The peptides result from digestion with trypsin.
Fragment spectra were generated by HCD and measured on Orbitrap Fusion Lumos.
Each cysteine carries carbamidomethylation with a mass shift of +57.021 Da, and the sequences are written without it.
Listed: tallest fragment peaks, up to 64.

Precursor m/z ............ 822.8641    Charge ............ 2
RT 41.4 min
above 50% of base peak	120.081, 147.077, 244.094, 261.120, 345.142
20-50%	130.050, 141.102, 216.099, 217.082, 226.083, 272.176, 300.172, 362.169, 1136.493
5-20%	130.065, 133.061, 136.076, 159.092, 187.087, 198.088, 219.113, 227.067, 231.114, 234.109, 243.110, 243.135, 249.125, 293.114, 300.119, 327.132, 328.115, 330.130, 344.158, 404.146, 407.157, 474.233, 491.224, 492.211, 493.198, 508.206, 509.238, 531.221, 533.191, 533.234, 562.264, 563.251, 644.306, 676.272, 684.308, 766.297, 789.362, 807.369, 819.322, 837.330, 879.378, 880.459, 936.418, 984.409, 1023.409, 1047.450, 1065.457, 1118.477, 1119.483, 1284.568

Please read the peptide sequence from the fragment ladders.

Precursor m/z 822.8641, charge 2+, neutral mass 1643.714 Da.

y ladder, read from the C-terminal end, beginning with water plus a proton (19.018):
y1 147.077: +128.059 = Q
y2 261.120: +114.043 = N
y3 362.169: +101.049 = T
y4 509.238: +147.069 = F
What is left from the last y ion to MH+: 1135.48 = a gap, not read here

The b ladder begins at 1.007 (a proton) and is read from the N-terminus:
b2 300.172: +299.165 = a gap (could be L/I + W, in either order)
b 644.306: +344.134 = a gap, not read here
b 807.369: +163.063 = Y
b 936.418: +129.049 = E
b 1065.457: +129.039 = E
b 1136.493: +71.036 = A

These singly charged ions give only part of the sequence: <299.165><344.134>YEEAFTNQ.

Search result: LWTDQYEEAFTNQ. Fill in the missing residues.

299.165 Da is LW, whose residues add up to 299.163.
344.134 Da is TDQ, whose residues add up to 344.133.
Its calculated mass is 1643.710 Da, and the precursor gives 1643.714.

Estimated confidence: almost certain, 99%
Explained peaks: 120.081 -> imm F; 130.050 -> y1-NH3; 136.076 -> imm Y; 147.077 -> y1; 159.092 -> imm W; 198.088 -> TN-H2O internal; 216.099 -> TN internal; 217.082 -> TD internal; 219.113 -> AF internal; 231.114 -> FT-H2O internal; 243.110 -> y2-H2O; 244.094 -> y2-NH3; 249.125 -> FT internal; 261.120 -> y2; 272.176 -> a2; 293.114 -> YE internal; 300.172 -> b2; 330.130 -> EEA internal; 344.158 -> y3-H2O; 345.142 -> y3-NH3; 362.169 -> y3; 407.157 -> DQY internal; 491.224 -> y4-H2O; 492.211 -> y4-NH3; 493.198 -> YEEA internal; 508.206 -> TDQY internal; 509.238 -> y4; 531.221 -> WTDQ internal; 562.264 -> y5-H2O; 563.251 -> y5-NH3; 644.306 -> b5; 789.362 -> b6-H2O; 807.369 -> b6; 936.418 -> b7; 1047.450 -> b8-H2O; 1065.457 -> b8; 1118.477 -> b9-H2O; 1119.483 -> b9-H2O 13C; 1136.493 -> b9